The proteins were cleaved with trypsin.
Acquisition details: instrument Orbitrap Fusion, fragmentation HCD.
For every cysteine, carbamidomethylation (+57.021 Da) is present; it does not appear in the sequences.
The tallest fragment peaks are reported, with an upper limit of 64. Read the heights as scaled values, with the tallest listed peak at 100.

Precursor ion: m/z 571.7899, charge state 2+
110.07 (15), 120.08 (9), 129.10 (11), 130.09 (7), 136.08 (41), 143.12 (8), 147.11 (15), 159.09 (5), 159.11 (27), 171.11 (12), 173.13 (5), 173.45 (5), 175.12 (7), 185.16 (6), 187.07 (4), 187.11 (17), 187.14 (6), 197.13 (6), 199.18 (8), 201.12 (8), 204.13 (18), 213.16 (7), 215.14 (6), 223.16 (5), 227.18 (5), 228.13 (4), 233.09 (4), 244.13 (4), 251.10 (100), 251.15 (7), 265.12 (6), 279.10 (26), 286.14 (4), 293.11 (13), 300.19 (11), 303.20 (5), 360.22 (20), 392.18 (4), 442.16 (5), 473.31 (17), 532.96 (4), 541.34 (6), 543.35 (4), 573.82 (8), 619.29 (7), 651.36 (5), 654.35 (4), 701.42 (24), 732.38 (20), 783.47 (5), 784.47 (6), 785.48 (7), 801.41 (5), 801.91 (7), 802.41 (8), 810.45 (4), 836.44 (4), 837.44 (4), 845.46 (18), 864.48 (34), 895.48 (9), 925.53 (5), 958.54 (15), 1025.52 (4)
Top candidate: DYYEVLGVGK (prob. 99%)
Molecular formula: C53H79N11O17
Mass error: -0.3 ppm
Intensity explained: 56%
Bonds covered: 7 of 9
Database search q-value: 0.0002
Order not shown by the fragments: D1-Y2, E4-V5
Fragment annotation:
ion	m/z
y1-H2O	129.10
y1-NH3	130.09
Y immonium	136.08
LG-CO internal	143.12
y1	147.11
LG internal	171.11
VL-CO internal	185.16
y2-NH3	187.11
y2	204.13
VL internal	213.16
a2	251.10
YE-CO internal	265.12
b2	279.10
YE internal	293.11
y3	303.20
y4	360.22
YEV internal	392.18
b3	442.16
y5	473.31
y7	701.42
y8	864.48